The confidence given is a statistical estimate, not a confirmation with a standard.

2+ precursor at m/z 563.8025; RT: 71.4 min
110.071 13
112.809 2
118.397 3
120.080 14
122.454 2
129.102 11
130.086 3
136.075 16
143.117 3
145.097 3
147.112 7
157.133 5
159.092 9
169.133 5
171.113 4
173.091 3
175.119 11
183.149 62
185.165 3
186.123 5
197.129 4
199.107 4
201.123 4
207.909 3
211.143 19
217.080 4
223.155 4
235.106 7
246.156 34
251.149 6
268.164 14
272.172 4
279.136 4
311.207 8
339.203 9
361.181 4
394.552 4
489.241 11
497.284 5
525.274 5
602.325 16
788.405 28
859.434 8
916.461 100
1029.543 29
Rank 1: PLGAWLQDAR
Assignment confidence: 0.99
Mods: none
Formula: C51H79N15O14
Precursor mass error: -2.3 ppm
Explained intensity: 73%
Bonds covered: 9 of 9
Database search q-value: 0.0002
From protein: Plectin (PLEC, Q15149)
Position in protein: 1355-1364
Measured neutral mass: 1125.590 Da
Termini: one end was not made by the enzyme
Order not fixed by the main ion series: none
Matched peaks: 143.117 is internal-LG-CO | 159.092 is Imm-W | 171.113 is internal-LG | 175.119 is y1 | 183.149 is a2 | 211.143 is b2 | 246.156 is y2 | 268.164 is b3 | 311.207 is a4 | 339.203 is b4 | 361.181 is y3 | 489.241 is y4 | 497.284 is a5 | 525.274 is b5 | 602.325 is y5 | 788.405 is y6 | 859.434 is y7 | 916.461 is y8 | 1029.543 is y9

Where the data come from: The biological material was derived from Homo sapiens. Sample conditions: material: retinal pigment epithelium, organelle-enriched fraction; clinical group: early AMD (Minnesota Grading System stage 2). Peptides were generated by digestion with trypsin. Source instrument: Orbitrap Fusion Lumos.